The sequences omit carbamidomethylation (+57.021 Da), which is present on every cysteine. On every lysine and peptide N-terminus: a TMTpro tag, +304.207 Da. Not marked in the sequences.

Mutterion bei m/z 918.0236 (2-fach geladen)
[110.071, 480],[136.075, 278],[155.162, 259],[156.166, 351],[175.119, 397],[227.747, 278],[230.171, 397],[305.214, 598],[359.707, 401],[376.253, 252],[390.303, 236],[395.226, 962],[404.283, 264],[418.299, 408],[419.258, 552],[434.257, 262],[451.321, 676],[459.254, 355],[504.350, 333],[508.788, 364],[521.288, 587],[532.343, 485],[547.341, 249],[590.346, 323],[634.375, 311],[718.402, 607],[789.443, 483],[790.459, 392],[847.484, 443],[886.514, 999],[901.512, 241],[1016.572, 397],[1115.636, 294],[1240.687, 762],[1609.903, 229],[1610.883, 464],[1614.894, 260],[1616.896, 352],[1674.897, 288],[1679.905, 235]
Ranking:
#1 INMM[Oxidation]LANLYK [45%]
#2 INM[Oxidation]MLANLYK [15%]
Positional isomers that this scan does not fully resolve.
Peak annotations for the first candidate: 451.321: y1 +K | 418.299: b1 +I | 532.343: b2 +N | 390.303: a1 | 504.350: a2 | 136.075: immonium Y | 305.214: cleaved tag

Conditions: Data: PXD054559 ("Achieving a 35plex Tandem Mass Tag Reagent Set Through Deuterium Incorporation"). The sample under study is from Homo sapiens. The sample: material: cells. Protein digestion was performed with trypsin. Fragmentation | HCD.